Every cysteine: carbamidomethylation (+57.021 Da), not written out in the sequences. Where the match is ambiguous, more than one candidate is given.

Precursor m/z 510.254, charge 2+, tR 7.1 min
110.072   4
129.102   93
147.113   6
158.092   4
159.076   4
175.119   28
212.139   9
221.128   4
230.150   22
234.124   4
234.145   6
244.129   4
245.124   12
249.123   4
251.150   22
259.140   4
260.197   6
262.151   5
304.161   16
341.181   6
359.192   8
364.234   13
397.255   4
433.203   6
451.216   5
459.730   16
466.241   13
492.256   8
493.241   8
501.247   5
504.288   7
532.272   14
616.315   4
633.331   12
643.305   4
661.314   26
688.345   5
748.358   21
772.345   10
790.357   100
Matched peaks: 175.12 (y1+ +R), 304.16 (y2+ +E), 433.20 (y3+ +E), 532.27 (y4+ +V), 661.31 (y5+ +E), 790.36 (y6+ +E), 459.73 (y7++ +K), 230.15 (b2+ +TK), 359.19 (b3+ +E), 158.09 (y1-NH3+), 643.31 (y5-H2O+), 772.35 (y6-H2O+), 451.22 (y7-NH3++), 212.14 (b2-H2O+), 341.18 (b3-H2O+), 501.25 (precursor-H2O++)
Putative IDs: {"TKEEVEER": 0.99}
Modifications: none
Calculated monoisotopic mass: 1018.4931 Da
Intensity explained: 51%
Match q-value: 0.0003
Protein: Ribosomal protein l2 (A0A0F7SVE6)
Organism: Phaffia rhodozyma
Neutral mass: 1018.493 Da

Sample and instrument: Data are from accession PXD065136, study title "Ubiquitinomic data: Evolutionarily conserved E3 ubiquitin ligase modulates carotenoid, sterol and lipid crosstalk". This one is from Phaffia rhodozyma. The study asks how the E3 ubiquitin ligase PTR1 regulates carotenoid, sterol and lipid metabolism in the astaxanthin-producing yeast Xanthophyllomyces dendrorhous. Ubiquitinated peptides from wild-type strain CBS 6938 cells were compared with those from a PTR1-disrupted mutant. Sample conditions: strain: CBS 6938; material: cells; time: 12 h culture; extract: K-ε-GG ubiquitin remnant peptide enrichment. The enzyme used for digestion was trypsin. The fragmentation method was HCD, and the measurements were made on Q Exactive HF-X.